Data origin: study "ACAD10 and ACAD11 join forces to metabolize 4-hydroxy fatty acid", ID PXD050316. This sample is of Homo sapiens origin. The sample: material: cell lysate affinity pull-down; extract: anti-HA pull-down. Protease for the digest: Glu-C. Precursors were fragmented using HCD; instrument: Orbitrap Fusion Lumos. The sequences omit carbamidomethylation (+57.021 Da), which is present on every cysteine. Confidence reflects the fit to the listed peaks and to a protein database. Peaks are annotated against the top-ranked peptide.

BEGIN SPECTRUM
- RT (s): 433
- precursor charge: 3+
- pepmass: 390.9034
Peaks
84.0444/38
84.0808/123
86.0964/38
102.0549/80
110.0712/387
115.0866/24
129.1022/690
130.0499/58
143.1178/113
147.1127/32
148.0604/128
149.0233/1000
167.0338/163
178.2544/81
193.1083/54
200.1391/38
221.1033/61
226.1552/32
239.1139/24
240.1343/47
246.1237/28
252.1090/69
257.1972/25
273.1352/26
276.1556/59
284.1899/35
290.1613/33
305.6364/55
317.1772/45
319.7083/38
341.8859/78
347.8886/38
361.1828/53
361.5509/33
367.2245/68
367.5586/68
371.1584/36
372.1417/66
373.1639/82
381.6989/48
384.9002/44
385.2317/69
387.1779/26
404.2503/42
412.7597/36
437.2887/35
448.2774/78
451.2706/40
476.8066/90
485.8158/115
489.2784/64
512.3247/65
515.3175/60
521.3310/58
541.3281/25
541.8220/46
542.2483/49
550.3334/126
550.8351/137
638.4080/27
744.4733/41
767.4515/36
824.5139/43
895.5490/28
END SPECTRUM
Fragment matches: 550.8351: y9^2 M+1; 148.0604: y1; 550.3334: y9^2; 84.0808: imm. K-NH3; 102.0549: imm. E; 448.2774: b8^2; 385.2317: prec-NH3^3; 367.5586: y9^3 M+1; 367.2245: y9^3; 512.3247: b9^2; 276.1556: y2; 130.0499: y1-H2O; 541.8220: y9-NH3^2; 384.9002: prec-H2O^3; 404.2503: y3; 84.0444: imm. E-H2O; 319.7083: b6^2; 767.4515: b7; 895.5490: b8; 638.4080: b6; 541.3281: y9-H2O^2
Top hit: APRKGKEKKE (prob. 0.99)
Molecular formula: C50H91N17O15; Calculated mass: 1169.6881 Da; Share of listed intensity explained: 25%; Bonds covered: 5 of 9; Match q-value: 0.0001; Organism: Homo sapiens; Observed mass: 1169.688 Da; Residues whose order the peaks leave open: P2-K6